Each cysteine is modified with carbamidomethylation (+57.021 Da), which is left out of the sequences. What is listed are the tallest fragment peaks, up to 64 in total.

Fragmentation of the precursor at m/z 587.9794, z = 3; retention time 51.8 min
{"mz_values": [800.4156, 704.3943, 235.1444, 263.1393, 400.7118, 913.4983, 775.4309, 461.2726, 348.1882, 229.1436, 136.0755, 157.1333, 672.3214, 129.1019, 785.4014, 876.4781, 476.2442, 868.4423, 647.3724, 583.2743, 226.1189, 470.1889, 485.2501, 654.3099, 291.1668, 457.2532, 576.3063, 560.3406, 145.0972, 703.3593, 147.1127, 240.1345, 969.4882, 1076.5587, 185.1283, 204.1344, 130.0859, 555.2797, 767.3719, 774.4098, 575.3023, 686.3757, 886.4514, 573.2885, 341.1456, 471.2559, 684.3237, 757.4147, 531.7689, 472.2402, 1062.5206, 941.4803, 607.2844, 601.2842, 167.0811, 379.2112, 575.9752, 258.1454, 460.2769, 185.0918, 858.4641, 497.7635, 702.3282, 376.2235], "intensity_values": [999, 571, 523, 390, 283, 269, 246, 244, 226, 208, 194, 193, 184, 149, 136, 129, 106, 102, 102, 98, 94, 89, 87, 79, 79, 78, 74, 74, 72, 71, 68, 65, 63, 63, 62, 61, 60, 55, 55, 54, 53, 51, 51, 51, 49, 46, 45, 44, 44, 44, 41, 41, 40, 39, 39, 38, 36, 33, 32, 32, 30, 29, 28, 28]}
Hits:
1) AIEKN[Deamidated]DLTTAGSVLGSGK (fairly confident)
Modified residues: deamidation on N5
Chemical formula: C74H128N20O29
Monoisotopic mass: 1760.9156 Da
Intensity explained: 42%
Cleavages seen: 13 of 17
From protein: Maintenance of Photosystem II under High light 2 C-terminal domain-containing protein (KIW84_041312, A0A9D4X9L1)
Position in protein: 123-140
Organism: Pisum sativum
Observed mass: 1760.916 Da
Peak assignments: y1 147.1127; y2 204.1344; y3 291.1668; y4 348.1882; y5 461.2726; y6 560.3406; y7 647.3724; y8 704.3943; y9 775.4309; y10 876.4781; b2 185.1283; b6 672.3214; b7 785.4014; b8 886.4514; y1-H2O 129.1019; y1-NH3 130.0859; y9-H2O 757.4147; y9-H2O²⁺ 379.2112; y10-H2O 858.4641; b6-H2O 654.3099; b8-H2O 868.4423; b9-H2O 969.4882; b9-H2O²⁺ 485.2501; a2 157.1333; internal LGS-H2O 240.1345; internal LGS 258.1454; internal KN[Deamidated]DL 472.2402

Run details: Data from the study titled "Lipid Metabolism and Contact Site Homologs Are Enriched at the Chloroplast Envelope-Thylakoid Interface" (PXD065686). Source species: Lathyrus oleraceus. The sample: material: chloroplast membrane fraction; extract: sucrose gradient membrane fraction, in-gel tryptic digest. Enzymatic digestion was performed using trypsin. Acquisition instrument: Orbitrap Eclipse.